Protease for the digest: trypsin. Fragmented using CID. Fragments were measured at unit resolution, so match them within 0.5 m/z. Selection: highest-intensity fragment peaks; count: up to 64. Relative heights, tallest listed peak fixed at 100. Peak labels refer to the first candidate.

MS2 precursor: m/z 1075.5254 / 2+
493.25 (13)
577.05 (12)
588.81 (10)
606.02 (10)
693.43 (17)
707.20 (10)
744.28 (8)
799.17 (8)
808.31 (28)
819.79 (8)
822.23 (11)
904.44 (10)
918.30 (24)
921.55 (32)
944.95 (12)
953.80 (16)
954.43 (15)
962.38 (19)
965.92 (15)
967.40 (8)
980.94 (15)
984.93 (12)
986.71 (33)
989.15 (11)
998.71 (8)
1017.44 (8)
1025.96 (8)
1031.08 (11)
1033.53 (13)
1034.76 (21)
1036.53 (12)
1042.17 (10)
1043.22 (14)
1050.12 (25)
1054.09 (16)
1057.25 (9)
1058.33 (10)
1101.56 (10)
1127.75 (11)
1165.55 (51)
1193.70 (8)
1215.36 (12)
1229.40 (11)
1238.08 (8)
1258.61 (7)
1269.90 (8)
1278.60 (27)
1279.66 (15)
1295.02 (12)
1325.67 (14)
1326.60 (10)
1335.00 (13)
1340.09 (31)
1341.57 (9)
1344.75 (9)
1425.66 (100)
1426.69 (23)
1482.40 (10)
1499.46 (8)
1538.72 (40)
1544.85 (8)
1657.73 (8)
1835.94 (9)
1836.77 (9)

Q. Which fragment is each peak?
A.
y_4	493.25
y_6 +SL	693.43
y_7 +D	808.31
y_8 +I	921.55
y_10 +DE	1165.55
y_11 +I	1278.60
y_12 +F	1425.66
y_13 +I	1538.72
y_16 +PSI	1835.94
b_14	1544.85
b_15 +L	1657.73
y_8-NH3	904.44
b_12-NH3	1325.67
y_11 iso1	1279.66
b_12-NH3 iso1	1326.60
y_12 iso1	1426.69
y_16 iso1	1836.77

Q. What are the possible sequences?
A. ENAPSIIFIDEIDSLC[Carbamidomethyl]GTR [very strong, 99%]

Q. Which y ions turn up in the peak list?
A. y4, y6, y7, y8, y10, y11, y12, y13 and y16.

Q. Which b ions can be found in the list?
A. b14 and b15.